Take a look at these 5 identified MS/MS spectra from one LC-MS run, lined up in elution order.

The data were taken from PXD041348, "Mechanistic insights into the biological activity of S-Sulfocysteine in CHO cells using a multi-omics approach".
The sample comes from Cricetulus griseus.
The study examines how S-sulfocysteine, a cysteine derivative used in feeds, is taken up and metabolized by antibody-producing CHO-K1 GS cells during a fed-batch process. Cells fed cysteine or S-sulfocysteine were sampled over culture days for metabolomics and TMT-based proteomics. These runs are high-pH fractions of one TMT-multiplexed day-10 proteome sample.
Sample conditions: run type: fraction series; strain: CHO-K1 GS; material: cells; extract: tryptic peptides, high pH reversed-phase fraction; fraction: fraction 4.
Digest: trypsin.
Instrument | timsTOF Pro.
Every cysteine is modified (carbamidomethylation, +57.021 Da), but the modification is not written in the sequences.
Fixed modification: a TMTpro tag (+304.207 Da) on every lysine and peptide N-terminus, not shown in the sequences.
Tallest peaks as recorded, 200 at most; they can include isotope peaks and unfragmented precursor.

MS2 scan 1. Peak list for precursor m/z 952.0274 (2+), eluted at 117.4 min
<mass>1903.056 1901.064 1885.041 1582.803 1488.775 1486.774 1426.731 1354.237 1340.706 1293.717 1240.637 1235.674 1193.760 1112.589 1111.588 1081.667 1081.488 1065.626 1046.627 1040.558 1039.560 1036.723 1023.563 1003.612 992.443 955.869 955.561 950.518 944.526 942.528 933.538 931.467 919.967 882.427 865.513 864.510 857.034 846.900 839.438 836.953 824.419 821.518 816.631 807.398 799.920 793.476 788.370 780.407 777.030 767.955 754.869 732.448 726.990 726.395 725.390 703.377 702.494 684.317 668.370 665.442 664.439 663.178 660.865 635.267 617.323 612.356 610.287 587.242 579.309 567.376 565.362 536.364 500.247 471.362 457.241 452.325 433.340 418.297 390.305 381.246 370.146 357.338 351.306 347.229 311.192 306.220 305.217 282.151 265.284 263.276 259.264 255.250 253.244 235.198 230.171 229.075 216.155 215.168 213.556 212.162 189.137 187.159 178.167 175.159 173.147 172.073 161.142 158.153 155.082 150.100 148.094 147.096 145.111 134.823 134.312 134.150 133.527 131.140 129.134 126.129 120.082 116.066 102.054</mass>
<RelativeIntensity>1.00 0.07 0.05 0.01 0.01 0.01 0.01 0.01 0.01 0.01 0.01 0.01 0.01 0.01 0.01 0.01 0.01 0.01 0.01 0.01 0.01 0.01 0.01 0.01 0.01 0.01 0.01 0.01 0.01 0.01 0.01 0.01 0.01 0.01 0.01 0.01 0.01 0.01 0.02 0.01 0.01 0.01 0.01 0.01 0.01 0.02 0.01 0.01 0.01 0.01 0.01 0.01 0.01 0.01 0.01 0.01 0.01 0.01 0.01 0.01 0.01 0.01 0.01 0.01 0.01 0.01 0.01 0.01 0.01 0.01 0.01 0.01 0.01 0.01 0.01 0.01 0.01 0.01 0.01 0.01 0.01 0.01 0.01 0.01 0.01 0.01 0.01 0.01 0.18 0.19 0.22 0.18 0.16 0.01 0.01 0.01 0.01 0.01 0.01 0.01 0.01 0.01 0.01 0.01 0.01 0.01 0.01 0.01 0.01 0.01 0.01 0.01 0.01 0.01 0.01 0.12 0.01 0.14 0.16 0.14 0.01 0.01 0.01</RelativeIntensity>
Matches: {"IFVEASLNGGCK": "90%"}
Monoisotopic mass: 1902.0530 Da | Explained intensity: 58% | Residues the ladder does not order: S6-L7, G10-K12
Matched peaks: 102.054 (imm. E); 120.082 (imm. F); 126.129 (tag reporter); 129.134 (tag reporter); 131.140 (tag reporter); 134.150 (tag reporter); 305.217 (cleaved tag); 390.305 (a1); 418.297 (b1); 565.362 (b2); 664.439 (b3); 665.442 (b3 M+1); 668.370 (y3); 725.390 (y4); 726.395 (y4 M+1); 793.476 (b4); 839.438 (y5); 864.510 (b5); 865.513 (b5 M+1); 933.538 (b6-H2O); 1039.560 (y7); 1040.558 (y7 M+1); 1046.627 (b7-H2O); 1235.674 (b9); 1903.056 (precursor)

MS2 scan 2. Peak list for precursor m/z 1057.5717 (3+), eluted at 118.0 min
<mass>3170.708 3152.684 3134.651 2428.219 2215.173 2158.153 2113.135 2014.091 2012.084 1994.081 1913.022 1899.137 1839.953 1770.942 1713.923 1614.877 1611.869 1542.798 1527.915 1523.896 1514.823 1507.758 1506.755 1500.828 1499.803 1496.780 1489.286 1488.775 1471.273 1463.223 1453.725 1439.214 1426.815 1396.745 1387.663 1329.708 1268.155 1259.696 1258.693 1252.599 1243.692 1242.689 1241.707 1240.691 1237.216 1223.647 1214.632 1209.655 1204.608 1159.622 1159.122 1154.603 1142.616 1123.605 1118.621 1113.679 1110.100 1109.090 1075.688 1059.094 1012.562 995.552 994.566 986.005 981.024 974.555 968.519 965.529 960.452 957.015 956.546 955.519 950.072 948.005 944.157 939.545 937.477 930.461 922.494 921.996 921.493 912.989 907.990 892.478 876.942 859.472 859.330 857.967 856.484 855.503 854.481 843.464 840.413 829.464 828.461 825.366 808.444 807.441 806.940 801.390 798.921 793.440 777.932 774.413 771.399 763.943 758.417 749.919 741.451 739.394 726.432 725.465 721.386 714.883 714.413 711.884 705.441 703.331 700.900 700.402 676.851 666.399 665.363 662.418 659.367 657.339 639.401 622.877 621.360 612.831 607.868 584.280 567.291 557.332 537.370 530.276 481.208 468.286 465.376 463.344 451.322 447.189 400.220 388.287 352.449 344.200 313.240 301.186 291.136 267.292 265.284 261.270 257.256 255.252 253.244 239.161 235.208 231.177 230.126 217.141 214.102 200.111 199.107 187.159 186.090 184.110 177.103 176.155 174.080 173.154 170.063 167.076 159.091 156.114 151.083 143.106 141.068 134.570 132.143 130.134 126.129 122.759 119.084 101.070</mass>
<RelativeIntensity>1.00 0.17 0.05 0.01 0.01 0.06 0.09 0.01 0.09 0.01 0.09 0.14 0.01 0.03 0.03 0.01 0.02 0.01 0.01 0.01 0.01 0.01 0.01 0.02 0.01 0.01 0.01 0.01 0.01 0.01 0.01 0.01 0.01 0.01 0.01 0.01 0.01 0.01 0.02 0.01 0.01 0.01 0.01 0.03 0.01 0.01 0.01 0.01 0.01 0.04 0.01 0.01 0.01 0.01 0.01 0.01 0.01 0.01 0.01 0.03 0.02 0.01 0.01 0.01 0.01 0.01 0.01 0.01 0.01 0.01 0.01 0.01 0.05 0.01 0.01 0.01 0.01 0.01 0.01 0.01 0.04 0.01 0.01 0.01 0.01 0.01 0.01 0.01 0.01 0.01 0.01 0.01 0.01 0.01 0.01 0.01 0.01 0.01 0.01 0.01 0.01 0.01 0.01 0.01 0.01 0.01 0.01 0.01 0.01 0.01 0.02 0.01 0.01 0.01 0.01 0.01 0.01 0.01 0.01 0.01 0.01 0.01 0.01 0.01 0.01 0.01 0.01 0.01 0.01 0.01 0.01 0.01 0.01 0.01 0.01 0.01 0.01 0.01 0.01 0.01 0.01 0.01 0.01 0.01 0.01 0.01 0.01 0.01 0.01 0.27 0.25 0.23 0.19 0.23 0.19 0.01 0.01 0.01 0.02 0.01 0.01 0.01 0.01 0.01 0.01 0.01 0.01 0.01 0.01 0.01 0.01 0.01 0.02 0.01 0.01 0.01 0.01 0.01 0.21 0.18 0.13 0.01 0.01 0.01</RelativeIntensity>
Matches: {"DKNFQWANTGAAVFGTQSTSK": "90%"}
Monoisotopic mass: 3169.6978 Da | Explained intensity: 46% | Residues the ladder does not order: D1-F4, W6-A7, G15-T16, T19-S20
Matched peaks: 101.070 (imm. Q); 126.129 (tag reporter); 130.134 (tag reporter); 132.143 (tag reporter); 159.091 (imm. W); 451.322 (y1); 557.332 (b4(2+)); 621.360 (b5(2+)); 639.401 (y3); 665.363 (y10(2+)); 726.432 (y4); 749.919 (b7(2+)); 806.940 (b8(2+)); 854.481 (y5); 912.989 (b11-NH3(2+)); 921.493 (b11(2+)); 921.996 (b11(2+) M+1); 922.494 (b11(2+) M+2); 948.005 (b12-H2O(2+)); 957.015 (b12(2+)); 1012.562 (y7); 1142.616 (y8-NH3); 1159.122 (b16(2+)); 1159.622 (y8); 1214.632 (b17-NH3(2+)); 1240.691 (y9-H2O); 1258.693 (y9); 1259.696 (y9 M+1); 1713.923 (b9); 1770.942 (b10); 1913.022 (b12); 1994.081 (b13-H2O); 2012.084 (b13); 3170.708 (precursor)

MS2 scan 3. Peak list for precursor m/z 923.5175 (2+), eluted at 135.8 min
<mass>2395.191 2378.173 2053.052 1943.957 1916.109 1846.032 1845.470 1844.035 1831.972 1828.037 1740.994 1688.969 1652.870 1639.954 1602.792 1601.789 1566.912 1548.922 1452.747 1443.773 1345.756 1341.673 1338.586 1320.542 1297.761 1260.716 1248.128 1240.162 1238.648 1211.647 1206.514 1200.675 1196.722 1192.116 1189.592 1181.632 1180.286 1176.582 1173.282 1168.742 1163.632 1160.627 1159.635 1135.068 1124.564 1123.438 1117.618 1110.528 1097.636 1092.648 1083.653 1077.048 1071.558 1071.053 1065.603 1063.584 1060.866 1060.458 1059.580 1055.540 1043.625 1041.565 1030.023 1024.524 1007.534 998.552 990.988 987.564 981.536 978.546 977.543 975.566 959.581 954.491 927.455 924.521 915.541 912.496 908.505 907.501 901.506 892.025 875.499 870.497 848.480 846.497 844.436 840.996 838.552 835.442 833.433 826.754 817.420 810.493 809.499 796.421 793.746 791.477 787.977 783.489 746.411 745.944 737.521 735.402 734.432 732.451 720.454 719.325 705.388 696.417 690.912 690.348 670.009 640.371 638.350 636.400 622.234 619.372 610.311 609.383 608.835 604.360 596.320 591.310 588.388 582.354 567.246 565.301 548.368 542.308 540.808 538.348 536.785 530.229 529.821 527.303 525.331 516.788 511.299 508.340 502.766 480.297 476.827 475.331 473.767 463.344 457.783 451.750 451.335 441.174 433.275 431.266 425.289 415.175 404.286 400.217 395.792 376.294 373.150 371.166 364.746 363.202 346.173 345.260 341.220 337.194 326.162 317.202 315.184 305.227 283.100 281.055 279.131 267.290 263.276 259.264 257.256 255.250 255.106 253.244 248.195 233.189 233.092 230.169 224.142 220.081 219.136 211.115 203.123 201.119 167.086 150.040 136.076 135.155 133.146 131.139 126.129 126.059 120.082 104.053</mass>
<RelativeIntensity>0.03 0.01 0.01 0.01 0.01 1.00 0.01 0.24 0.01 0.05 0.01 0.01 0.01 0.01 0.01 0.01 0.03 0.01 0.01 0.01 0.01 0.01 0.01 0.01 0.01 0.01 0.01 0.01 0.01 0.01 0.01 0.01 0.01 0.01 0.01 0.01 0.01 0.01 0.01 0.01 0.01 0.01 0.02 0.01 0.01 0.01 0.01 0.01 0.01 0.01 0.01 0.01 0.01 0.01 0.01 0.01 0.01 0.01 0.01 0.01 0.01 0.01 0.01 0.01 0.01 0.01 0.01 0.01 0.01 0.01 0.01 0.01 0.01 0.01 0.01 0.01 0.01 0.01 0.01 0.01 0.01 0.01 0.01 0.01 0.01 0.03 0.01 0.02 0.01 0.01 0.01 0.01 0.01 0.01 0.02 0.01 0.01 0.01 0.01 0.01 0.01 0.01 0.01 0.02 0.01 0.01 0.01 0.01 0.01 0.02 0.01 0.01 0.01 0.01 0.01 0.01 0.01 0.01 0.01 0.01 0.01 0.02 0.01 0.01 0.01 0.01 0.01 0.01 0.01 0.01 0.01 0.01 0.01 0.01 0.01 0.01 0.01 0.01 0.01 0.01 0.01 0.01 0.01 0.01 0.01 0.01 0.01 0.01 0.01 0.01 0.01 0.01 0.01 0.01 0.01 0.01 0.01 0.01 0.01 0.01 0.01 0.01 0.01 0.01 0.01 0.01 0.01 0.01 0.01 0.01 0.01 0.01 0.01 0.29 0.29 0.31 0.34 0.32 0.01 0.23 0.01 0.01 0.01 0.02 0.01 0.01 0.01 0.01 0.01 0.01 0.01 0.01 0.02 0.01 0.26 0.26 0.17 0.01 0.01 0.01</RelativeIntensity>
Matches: {"VAEMLQSFQGK": "90%"}
Monoisotopic mass: 1845.0316 Da | Explained intensity: 37% | Source protein: NADH-ubiquinone oxidoreductase 75 kDa subunit, mitochondrial (Ndufs1, G3HDL7) | Location: 326-336 | Residues the ladder does not order: A2-E3, G10-K11
Matched peaks: 104.053 (imm. M); 120.082 (imm. F); 126.129 (tag reporter); 131.139 (tag reporter); 133.146 (tag reporter); 135.155 (tag reporter); 376.294 (a1); 404.286 (b1); 508.340 (y2); 604.360 (b3); 619.372 (y3-NH3); 636.400 (y3); 735.402 (b4); 848.480 (b5); 870.497 (y5); 981.536 (y6-NH3); 998.552 (y6); 1063.584 (b7); 1846.032 (precursor)

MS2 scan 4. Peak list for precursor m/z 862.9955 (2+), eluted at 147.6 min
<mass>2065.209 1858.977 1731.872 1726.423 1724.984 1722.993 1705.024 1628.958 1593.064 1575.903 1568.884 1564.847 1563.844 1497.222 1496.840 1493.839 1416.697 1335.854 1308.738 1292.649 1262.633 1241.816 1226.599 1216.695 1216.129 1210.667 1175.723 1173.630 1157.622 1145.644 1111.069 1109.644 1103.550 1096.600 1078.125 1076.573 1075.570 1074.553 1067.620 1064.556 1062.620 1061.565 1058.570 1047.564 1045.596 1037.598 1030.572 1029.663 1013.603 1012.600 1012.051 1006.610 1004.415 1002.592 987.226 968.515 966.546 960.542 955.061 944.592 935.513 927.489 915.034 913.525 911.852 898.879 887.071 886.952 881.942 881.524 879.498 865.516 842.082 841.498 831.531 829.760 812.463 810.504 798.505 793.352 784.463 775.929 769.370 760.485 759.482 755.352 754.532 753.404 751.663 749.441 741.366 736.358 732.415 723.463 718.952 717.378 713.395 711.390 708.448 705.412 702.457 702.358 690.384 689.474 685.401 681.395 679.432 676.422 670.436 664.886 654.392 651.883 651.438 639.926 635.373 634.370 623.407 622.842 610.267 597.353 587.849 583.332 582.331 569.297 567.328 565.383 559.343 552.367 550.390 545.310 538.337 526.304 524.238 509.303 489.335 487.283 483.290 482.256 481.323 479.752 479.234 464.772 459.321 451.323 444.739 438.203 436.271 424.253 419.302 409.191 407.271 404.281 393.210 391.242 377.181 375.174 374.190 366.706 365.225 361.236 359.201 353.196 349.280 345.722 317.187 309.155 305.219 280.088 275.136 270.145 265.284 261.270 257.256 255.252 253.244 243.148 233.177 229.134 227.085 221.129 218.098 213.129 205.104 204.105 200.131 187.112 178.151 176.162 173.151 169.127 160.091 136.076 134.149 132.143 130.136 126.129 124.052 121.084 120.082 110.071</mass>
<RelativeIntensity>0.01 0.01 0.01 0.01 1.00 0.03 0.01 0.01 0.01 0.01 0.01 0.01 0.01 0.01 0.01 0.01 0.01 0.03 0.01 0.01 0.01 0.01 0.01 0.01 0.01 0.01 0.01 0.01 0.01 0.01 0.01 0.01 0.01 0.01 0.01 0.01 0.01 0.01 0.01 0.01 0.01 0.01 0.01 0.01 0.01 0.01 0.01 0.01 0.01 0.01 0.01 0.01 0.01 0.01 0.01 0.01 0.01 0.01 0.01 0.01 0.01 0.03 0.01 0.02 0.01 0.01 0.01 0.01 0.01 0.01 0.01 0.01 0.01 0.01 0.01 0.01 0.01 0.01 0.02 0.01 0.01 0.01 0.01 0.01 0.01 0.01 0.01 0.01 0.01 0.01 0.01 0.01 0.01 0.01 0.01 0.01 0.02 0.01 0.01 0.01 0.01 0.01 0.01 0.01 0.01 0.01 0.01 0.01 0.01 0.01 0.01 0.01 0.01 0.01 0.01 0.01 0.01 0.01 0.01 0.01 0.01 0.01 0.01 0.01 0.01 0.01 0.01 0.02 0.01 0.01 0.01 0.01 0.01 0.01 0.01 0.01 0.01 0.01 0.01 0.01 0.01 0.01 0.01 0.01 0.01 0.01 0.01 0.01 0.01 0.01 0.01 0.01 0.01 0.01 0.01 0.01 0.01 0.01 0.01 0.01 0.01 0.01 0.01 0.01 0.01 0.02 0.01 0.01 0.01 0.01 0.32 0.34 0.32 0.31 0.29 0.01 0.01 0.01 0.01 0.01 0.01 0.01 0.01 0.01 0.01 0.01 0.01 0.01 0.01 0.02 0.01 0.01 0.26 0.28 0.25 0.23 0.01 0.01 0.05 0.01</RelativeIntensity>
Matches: {"GFGFVDFVTK": "90%"}
Monoisotopic mass: 1723.9794 Da | Explained intensity: 50% | Residues the ladder does not order: G1-F2, G3-F4
Matched peaks: 120.082 (imm. F); 121.084 (imm. F M+1); 126.129 (tag reporter); 130.136 (tag reporter); 132.143 (tag reporter); 134.149 (tag reporter); 451.323 (y1); 509.303 (b2); 538.337 (a3); 552.367 (y2); 651.438 (y3); 685.401 (a4); 713.395 (b4); 784.463 (a5); 798.505 (y4); 812.463 (b5); 913.525 (y5); 927.489 (b6); 1012.600 (y6); 1013.603 (y6 M+1); 1074.553 (b7); 1173.630 (b8); 1216.695 (y8); 1724.984 (precursor)

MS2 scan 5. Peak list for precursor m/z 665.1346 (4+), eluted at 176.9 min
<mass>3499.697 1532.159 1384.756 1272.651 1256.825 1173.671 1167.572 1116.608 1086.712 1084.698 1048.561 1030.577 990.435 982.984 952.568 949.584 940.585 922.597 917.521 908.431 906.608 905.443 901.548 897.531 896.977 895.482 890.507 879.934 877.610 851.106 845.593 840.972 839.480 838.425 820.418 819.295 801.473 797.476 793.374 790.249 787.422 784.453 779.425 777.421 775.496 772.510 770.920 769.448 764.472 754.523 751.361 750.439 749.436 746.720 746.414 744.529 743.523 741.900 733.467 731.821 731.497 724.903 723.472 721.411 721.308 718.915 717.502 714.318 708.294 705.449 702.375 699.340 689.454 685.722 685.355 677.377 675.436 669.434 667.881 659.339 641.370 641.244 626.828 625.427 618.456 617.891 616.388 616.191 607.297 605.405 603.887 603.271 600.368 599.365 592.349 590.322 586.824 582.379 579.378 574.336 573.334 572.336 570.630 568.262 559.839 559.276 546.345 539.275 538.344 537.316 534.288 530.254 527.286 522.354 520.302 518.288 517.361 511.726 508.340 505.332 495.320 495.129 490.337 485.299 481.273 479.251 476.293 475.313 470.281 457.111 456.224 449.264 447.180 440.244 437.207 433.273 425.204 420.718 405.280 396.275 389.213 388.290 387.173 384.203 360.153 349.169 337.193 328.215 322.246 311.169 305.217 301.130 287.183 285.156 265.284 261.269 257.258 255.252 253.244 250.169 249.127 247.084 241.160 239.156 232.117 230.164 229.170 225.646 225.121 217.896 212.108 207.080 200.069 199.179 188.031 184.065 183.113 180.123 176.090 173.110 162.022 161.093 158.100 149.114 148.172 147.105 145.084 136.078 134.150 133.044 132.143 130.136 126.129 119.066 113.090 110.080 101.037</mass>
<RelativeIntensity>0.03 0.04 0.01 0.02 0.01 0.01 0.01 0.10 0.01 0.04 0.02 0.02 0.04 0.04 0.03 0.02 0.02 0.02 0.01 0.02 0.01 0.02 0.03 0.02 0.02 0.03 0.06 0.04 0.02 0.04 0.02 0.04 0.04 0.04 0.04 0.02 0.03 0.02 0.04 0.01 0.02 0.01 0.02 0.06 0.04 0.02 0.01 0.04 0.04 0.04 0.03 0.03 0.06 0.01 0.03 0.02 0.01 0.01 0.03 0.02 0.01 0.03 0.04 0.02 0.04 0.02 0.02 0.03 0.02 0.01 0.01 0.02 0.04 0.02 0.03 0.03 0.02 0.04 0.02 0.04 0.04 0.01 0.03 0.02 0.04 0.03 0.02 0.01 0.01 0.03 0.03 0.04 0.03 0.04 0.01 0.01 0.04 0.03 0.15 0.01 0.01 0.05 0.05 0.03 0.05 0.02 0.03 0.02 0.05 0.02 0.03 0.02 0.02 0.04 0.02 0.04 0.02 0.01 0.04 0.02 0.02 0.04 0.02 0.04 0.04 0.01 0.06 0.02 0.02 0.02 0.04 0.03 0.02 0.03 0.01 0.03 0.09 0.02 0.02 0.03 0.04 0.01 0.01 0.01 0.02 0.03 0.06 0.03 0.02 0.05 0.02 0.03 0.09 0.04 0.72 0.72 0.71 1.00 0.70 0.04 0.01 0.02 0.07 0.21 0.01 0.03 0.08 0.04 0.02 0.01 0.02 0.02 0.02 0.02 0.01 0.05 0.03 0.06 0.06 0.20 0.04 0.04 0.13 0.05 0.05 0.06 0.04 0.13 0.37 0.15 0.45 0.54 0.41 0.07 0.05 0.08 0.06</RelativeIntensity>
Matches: {"QACILASIFETVGSALLGAK": "90%"}
Monoisotopic mass: 2656.5119 Da | Explained intensity: 20% | Source protein: Phosphate transporter (Slc20a1, Q9WTV2) | Location: 65-84 | Residues the ladder does not order: A2-I4, A6-S7, I8-L17, A19-K20
Matched peaks: 126.129 (tag reporter); 130.136 (tag reporter); 132.143 (tag reporter); 133.044 (imm. C(cam)); 134.150 (tag reporter); 405.280 (a1); 433.273 (b1); 505.332 (y2-NH3); 522.354 (y2); 579.378 (y3); 675.436 (y4-NH3); 777.421 (b4); 890.507 (b5); 1030.577 (b7-H2O); 1048.561 (b7)